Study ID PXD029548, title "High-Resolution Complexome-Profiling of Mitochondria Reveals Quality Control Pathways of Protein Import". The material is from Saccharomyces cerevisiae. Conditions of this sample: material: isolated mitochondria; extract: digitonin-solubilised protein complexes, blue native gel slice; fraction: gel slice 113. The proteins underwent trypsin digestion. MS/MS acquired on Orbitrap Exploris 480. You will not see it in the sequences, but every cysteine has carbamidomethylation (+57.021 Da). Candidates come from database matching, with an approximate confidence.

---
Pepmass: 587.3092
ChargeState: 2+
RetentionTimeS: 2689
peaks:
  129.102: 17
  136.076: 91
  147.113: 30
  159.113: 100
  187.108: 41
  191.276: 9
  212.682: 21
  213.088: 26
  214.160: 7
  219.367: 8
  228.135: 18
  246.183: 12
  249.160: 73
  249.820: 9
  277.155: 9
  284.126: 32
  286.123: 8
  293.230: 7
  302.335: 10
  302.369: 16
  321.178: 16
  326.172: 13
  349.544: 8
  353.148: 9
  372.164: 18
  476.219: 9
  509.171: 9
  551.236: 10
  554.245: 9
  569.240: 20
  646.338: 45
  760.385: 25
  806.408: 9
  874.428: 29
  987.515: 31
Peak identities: 129.102: y1-18 | 147.113: y1 | 159.113: a2 | 187.108: b2 | 321.178: y3 | 326.172: PEV internal | 646.338: y6 | 760.385: y7 | 874.428: y8 | 987.515: y9
Call: SVLNNPEVSSK
ID confidence: 0.99
Modifications: none; Mass error: +0.1 ppm; Cleavages seen: 6 of 10; Observed mass: 1172.604 Da; Order not fixed by the main ion series: S1-V2, P6-V8